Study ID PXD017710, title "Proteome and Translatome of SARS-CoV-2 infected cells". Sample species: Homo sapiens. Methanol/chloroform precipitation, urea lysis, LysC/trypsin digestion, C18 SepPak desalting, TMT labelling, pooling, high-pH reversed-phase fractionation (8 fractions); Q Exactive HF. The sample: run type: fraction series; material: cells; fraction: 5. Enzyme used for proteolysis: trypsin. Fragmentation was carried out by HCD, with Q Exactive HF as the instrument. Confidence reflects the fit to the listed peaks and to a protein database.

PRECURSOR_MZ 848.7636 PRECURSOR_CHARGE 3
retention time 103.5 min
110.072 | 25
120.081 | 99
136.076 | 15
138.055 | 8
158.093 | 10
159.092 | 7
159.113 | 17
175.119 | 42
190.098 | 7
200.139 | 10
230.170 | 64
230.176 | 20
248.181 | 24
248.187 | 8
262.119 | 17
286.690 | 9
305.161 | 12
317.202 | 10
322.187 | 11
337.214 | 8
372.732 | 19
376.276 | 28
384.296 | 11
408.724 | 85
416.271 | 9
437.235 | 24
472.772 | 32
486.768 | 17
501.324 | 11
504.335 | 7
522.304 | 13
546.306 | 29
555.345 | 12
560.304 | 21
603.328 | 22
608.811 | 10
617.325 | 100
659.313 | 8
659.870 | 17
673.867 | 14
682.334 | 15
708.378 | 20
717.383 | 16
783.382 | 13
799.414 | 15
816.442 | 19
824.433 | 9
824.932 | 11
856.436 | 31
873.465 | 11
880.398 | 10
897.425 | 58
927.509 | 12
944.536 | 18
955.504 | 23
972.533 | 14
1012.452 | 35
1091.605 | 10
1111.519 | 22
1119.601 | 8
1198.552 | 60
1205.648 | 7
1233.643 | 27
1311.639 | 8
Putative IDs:
1) [TMT6plex]-SVREDGVFNISVDNTC[Carbamidomethyl]SLFR - firm, 99%
PTMs: a TMT 6/10/11-plex tag on the N-terminus and carbamidomethylation on C16
Molecular formula: C106[13C]4H175N30[15N]O36S
Error: +1.9 ppm
Bond coverage: 17 of 19
Source protein: GMP synthase [glutamine-hydrolyzing] (GMPS, P49915)
Residues: 122-141
Residues whose order the peaks leave open: E4-D5, S17-L18
Annotated peaks:
120.081,imm. F
158.093,y1-NH3
175.119,y1
230.170,intact tag
262.119,internal FN
286.690,b3^2
305.161,y2-NH3
317.202,b1
322.187,y2
408.724,b5^2
416.271,b2
437.235,b6^2
486.768,b7^2
522.304,y4
555.345,b3-NH3
560.304,b8^2
608.811,b9-NH3^2
617.325,b9^2
673.867,b10^2
682.334,y5
708.378,b11-H2O^2
717.383,b11^2
783.382,y6
799.414,b5-NH3
816.442,b5
824.433,b13^2
824.932,b13^2 iso1
856.436,b6-NH3
873.465,b6
880.398,y7-NH3
897.425,y7
944.536,a7
955.504,b7-NH3
972.533,b7
1012.452,y8
1091.605,a8
1111.519,y9
1119.601,b8
1198.552,y10
1205.648,a9
1233.643,b9
1311.639,y11